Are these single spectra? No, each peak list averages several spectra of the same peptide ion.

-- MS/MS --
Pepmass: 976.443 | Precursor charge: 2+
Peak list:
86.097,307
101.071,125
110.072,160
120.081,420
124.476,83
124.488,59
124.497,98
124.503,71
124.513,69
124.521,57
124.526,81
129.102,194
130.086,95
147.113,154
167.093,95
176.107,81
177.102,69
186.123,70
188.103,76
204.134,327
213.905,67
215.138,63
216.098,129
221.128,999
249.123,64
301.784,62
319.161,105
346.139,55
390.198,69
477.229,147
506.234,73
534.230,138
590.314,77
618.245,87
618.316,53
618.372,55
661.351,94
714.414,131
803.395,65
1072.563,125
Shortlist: {"TFDTPTH(ph)PNSLALSADGK": "99%"}
Protein match: Uncharacterized protein YncE (yncE, P76116)
Location: 309-326
Protein's organism: Escherichia coli
Order not shown by the fragments: T1-F2, D3-H7, P8-L11
Fragment assignments: 86.097 is Imm-L/I, 110.072 is Imm-H, 120.081 is Imm-F, 129.102 is y1-H2O, 130.086 is y1-NH3, 147.113 is y1, 186.123 is y2-H2O, 204.134 is y2, 221.128 is a2, 249.123 is b2, 319.161 is y3, 346.139 is b3-H2O, 390.198 is y4, 477.229 is y5, 590.314 is y6, 661.351 is y7, 1072.563 is y11

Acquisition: The sample is from Escherichia coli. Ion dissociation was performed by HCD.